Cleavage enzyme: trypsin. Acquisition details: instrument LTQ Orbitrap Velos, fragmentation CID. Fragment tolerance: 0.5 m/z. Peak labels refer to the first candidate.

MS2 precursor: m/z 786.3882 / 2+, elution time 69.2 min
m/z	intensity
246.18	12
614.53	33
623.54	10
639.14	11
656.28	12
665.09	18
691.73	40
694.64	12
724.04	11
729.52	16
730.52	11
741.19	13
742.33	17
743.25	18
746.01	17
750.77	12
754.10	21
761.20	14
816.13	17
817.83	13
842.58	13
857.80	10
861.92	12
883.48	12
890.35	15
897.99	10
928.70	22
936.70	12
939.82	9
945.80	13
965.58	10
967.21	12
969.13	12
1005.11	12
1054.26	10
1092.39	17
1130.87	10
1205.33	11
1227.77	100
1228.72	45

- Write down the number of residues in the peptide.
  Peptide length = 15 residues.

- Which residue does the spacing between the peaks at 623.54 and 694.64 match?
  The gap equals 71.10 and corresponds to alanine (A), which has a residue mass of 71.04.

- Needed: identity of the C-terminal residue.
  The residue is arginine (R).

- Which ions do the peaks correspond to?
  246.18 -> y2 +AR; 623.54 -> y5 +YVD; 694.64 -> y6 +A; 928.70 -> y8 +SF; 1130.87 -> y10 +TT; 1227.77 -> y11 +P; 614.53 -> y11^2+; 665.09 -> y12^2+ +T; 691.73 -> y13-18^2+; 1228.72 -> y11 isotope

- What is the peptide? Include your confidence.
  #1 TAATPTTSFAYVDAR: 99%

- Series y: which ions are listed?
  y2, y5, y6, y8, y10, y11 and y12.